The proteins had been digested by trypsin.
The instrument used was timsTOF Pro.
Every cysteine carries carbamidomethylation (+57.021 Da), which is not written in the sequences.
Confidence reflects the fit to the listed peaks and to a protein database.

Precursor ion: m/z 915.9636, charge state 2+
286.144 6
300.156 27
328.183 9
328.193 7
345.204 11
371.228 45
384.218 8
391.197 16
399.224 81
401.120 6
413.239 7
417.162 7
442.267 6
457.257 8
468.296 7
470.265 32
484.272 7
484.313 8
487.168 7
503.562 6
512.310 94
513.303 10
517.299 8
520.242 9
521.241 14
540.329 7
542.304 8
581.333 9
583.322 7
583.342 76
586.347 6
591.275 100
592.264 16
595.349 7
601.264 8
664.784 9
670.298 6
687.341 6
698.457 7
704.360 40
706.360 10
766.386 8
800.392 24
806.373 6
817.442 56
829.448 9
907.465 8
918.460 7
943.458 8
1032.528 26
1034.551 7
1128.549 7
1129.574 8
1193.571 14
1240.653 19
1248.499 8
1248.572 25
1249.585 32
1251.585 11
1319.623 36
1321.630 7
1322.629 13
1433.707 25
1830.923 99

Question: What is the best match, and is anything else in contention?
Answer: ALDVLAGCDVLLAEDTR
Reliability: confident, 99%

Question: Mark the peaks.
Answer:
  591.275 y5
  1830.923 prec
  512.310 b5
  399.224 b4
  583.342 b6
  817.442 y7
  371.228 a4
  704.360 y6
  1319.623 y12
  1249.585 y11 isotope
  300.156 b3
  1248.572 y11
  800.392 b8
  1240.653 b12
  391.197 y3
  520.242 y4
  484.313 a5
  766.386 y14^2
  907.465 prec-17^2
  417.162 AEDT internal
  687.341 y6-17